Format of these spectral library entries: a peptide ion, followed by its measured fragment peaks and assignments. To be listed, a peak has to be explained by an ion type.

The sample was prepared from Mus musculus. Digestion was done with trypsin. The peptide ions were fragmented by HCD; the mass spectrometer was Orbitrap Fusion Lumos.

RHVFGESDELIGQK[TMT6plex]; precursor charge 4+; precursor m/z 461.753
120.08:14 imm(F)
187.07:6 internal GE
203.07:7 internal SD
230.17:26 cleaved tag
244.16:10 y(2)-17^2
245.08:7 internal DE
294.17:14 b(2)
363.69:8 b(6)^2
365.24:11 a(3)
376.28:74 y(1)
393.24:24 b(3)
455.71:6 b(8)-18^2
464.72:14 b(8)^2
487.31:17 y(2)-17
504.33:18 y(2)
512.31:8 a(4)
540.30:23 b(4)
544.33:10 y(3)-17
561.36:100 y(3)
597.33:12 b(5)
674.44:10 y(4)
698.37:7 a(6)
726.37:17 b(6)
911.41:8 b(8)-17
912.40:8 b(8)-17 iso1
928.43:61 b(8)
929.43:71 b(8) iso1
1029.47:18 a(9)
1030.48:22 a(9) iso1
1057.47:32 b(9)
How sure: 0.99

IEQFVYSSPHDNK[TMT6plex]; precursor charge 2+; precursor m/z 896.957
120.08:14 imm(F)
136.08:13 imm(Y)
215.14:17 a(2)
219.15:11 internal FV-28
230.17:47 cleaved tag
235.12:12 internal PH
240.10:17 internal EQ-18
243.13:35 b(2)
247.14:9 internal FV
248.14:20 internal QF-28
258.11:26 internal EQ
276.13:26 internal QF
350.15:6 internal PHD
371.19:69 b(3)
375.20:15 internal QFV
376.28:21 y(1)
387.17:15 internal EQF-18
405.18:15 internal EQF
473.29:7 y(2)-17
490.27:7 a(4)
490.32:91 y(2)
518.26:13 b(4)
605.35:55 y(3)
742.40:31 y(4)
839.46:100 y(5)
926.49:23 y(6)
1013.52:33 y(7)
1014.52:39 y(7) iso1
1176.59:36 y(8)
1275.65:12 y(9)
How sure: 0.99

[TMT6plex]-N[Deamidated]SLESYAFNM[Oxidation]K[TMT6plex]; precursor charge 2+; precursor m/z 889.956
230.17:53 cleaved tag
345.20:88 b(1)
376.28:20 y(1)
432.23:9 b(2)
459.31:16 y(2)-64
517.32:7 a(3)
545.31:6 b(3)
573.36:16 y(3)-64
674.36:14 b(4)
720.42:17 y(4)-64
761.39:14 b(5)
791.46:14 y(5)-64
857.96:100 parent-64^2
896.46:15 a(6)
906.44:6 b(6)-18
924.45:17 b(6)
954.52:7 y(6)-64
995.49:22 b(7)
1041.56:14 y(7)-64
1114.56:10 a(8)
1142.56:14 b(8)
1170.60:9 y(8)-64
1228.60:7 a(9)
1256.60:12 b(9)
1370.71:51 y(10)-64
1434.71:6 y(10)
How sure: 0.99